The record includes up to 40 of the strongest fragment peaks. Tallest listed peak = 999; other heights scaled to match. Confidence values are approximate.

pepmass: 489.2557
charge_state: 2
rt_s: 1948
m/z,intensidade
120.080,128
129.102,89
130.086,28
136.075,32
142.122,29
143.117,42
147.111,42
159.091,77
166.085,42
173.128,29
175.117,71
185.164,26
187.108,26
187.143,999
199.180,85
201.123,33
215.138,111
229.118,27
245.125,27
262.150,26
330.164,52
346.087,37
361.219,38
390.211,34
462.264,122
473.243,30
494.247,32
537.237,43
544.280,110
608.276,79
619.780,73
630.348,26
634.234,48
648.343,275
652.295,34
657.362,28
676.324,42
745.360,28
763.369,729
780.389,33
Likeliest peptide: TIDWTVSR, probability 0.99
Calculated monoisotopic mass: 976.4978 Da; Precursor mass error: -1.0 ppm; Explained intensity: 69%; Bond coverage: 6 of 7; Source protein: Nuclear pore complex protein Nup85 (npp-2, Q22078); Residues: 448-455; Observed mass: 976.497 Da; Residues whose order the peaks leave open: T1-I2
Explained peaks: 175.12 [y1] | 262.15 [y2] | 361.22 [y3] | 462.26 [y4] | 648.34 [y5] | 763.37 [y6] | 215.14 [b2] | 330.16 [b3] | 245.13 [y2-NH3] | 745.36 [y6-H2O] | 187.14 [a2] | 173.13 [TV-CO internal] | 187.11 [VS internal] | 201.12 [TV internal] | 229.12 [ID internal] | 159.09 [immonium W]

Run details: The sample was taken from Caenorhabditis elegans. Sample details: material: embryos; treatment: heat stress (26 °C); extract: GFP-Trap immunoprecipitation. The proteins were cleaved with trypsin. Peptides were fragmented with HCD and the spectra were recorded on Orbitrap Exploris 480.